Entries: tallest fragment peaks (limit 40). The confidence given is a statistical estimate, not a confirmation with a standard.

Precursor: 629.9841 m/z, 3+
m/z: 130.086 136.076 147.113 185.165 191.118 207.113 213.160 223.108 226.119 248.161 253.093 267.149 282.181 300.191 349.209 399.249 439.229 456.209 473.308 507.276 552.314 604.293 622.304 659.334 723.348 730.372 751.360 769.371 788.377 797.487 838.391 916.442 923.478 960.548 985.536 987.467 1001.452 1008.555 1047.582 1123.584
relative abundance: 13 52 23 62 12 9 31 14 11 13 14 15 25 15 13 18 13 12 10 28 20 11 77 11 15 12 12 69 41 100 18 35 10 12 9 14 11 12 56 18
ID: EIKTNSDLAFFN(+0.98)GTTTK (confidence 0.99)
Modified residues: deamidation on N12; Theoretical neutral mass: 1886.9262 Da; Mass error: +2.3 ppm; Intensity explained: 35%; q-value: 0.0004; Species: Streptococcus mutans; Precursor neutral mass: 1886.930 Da; Order not shown by the fragments: E1-D7, L8-A9, G13-T14
Peak assignments: y1-NH3 at 130.09, y1 at 147.11, y2 at 248.16, y3 at 349.21, y5 at 507.28, y6-H2O at 604.29, y6 at 622.30, y7-H2O at 751.36, y7 at 769.37, b7 at 788.38, y8 at 916.44

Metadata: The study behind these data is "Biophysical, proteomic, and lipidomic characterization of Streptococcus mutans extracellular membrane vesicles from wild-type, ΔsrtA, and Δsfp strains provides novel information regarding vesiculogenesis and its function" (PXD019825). The sample derives from Streptococcus mutans serotype C. Digest: trypsin. Measured on Q Exactive HF.